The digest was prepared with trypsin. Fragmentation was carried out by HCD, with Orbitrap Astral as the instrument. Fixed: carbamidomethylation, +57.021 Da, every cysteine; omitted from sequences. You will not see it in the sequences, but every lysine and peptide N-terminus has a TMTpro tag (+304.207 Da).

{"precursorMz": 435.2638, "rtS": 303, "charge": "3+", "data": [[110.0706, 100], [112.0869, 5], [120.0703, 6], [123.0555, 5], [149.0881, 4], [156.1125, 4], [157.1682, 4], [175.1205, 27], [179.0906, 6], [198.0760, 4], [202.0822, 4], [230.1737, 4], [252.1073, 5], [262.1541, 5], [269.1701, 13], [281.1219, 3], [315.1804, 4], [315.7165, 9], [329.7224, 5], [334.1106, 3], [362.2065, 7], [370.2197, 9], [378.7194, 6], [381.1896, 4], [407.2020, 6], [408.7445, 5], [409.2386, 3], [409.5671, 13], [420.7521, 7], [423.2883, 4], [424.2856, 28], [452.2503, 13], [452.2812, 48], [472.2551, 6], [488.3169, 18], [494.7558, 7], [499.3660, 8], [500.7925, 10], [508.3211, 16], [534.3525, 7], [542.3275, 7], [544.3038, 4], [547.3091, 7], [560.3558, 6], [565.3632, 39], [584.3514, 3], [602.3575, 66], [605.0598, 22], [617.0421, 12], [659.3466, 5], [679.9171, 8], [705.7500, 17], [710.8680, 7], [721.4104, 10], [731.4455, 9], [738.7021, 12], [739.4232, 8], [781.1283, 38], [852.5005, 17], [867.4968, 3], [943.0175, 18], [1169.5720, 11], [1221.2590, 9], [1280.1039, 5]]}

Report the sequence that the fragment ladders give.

The 3+ precursor at m/z 435.2638 corresponds to a neutral mass of 1302.770 Da.

Reading from the C-terminal end, the y series starts at water plus a proton (19.018):
y1 175.1205: +156.1027 = R
y? 488.3169: +313.1964 = an unresolved gap
y? 602.3575: +114.0406 = N
y? 739.4232: +137.0657 = H
y? 852.5005: +113.0773 = L/I
Last y -> MH+ (whole peptide): 451.28 = F with the terminal +304.21

From a start of one proton (1.007), the b ions read from the N-terminal end:
b1 452.2812: +451.2739 = F with the terminal +304.21
b2 565.3632: +113.0820 = L/I

These singly charged ions give only part of the sequence: FLHN<313.1964>R. Each L may be isoleucine.

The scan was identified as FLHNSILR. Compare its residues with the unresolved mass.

313.1964 Da is SIL, whose residues add up to 313.200.
Peptide mass: 1302.773 Da (calculated).

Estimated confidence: secure
Identified fragments:
mz,ion
175.1205,y(1)
488.3169,y(4)
602.3575,y(5)
739.4232,y(6)
370.2197,y(6)^2
852.5005,y(7)
452.2812,b(1)
565.3632,b(2)
408.7445,b(4)^2
452.2503,b(5)^2
584.3514,y(5)-18
721.4104,y(6)-18
424.2856,a(1)
202.0822,internal-NS
252.1073,internal-HN
110.0706,imm(H)
112.0869,imm(R-17)